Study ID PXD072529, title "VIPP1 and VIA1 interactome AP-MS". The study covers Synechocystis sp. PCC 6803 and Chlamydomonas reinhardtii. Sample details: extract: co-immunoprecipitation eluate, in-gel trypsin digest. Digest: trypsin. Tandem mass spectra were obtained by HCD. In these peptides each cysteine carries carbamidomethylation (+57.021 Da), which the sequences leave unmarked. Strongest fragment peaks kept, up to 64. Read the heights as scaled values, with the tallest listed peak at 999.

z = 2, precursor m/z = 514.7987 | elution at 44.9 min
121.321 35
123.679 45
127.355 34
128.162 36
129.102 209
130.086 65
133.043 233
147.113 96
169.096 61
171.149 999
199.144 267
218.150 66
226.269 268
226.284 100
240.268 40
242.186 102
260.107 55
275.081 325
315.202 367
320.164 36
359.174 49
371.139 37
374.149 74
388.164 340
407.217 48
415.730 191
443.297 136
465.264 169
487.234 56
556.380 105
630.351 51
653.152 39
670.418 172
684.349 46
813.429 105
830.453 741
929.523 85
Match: VVCNLKPAK - very strong, 99%
Mods: only the fixed ones
Calculated mass: 1027.5848 Da
Mass error: -1.9 ppm
Matched intensity: 87%
Bond coverage: 8 of 8
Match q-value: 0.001
From protein: tRNA-binding domain-containing protein (CHLRE_03g145967v5, A0A2K3DVD7)
Protein's organism: Chlamydomonas reinhardtii
Observed mass: 1027.583 Da
Residues the ladder does not order: none
Fragment ions: {"147.113": "y1", "218.150": "y2", "315.202": "y3", "443.297": "y4", "556.380": "y5", "670.418": "y6", "830.453": "y7", "415.730": "y7++", "929.523": "y8", "465.264": "y8++", "199.144": "b2", "359.174": "b3", "129.102": "y1-H2O", "130.086": "y1-NH3", "813.429": "y7-NH3", "407.217": "y7-NH3++", "171.149": "a2", "169.096": "int(PA)", "242.186": "int(LK)", "260.107": "int(VC)", "275.081": "int(CN)", "374.149": "int(VCN)", "388.164": "int(CNL)", "487.234": "int(VCNL)", "133.043": "imm C(cam)"}